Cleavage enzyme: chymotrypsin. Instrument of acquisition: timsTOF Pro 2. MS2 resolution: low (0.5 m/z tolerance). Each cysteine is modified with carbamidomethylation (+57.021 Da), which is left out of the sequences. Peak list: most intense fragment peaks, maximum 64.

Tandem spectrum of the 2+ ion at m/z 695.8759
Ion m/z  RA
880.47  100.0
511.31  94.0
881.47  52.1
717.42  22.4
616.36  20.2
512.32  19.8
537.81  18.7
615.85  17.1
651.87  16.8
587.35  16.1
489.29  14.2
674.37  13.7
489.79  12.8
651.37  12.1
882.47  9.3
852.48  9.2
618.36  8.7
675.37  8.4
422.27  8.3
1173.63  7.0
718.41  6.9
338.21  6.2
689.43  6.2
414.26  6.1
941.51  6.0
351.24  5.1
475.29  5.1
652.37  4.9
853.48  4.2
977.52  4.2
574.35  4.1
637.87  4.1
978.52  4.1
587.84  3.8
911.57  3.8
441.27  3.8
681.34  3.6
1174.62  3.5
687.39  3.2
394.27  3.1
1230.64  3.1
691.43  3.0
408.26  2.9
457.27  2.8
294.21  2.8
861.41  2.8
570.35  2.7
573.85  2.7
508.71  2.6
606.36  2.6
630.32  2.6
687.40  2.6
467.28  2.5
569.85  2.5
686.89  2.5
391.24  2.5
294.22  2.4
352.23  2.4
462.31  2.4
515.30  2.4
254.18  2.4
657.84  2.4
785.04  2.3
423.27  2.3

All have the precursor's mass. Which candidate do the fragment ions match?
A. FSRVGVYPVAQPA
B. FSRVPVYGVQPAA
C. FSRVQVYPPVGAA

C. Looking at matched b and y ions, we get 3 for A, 7 for B and 16 for C.

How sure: 99%
Marked peaks: 880.47 = b7+, 511.31 = y6+, 881.47 = b7+ isotope, 717.42 = b6+, 512.32 = y6+ isotope, 537.81 = b9++, 615.85 = b11++, 587.35 = b10++, 489.29 = b8++, 674.37 = y7+, 651.37 = b12++, 852.48 = a7+, 618.36 = b5+, 1173.63 = b10+, 718.41 = b6+ isotope, 689.43 = a6+, 414.26 = y5+, 977.52 = b8+, 1174.62 = b10+ isotope, 1230.64 = b11+, 686.89 = p-H2O++, 391.24 = b3+, 462.31 = a4+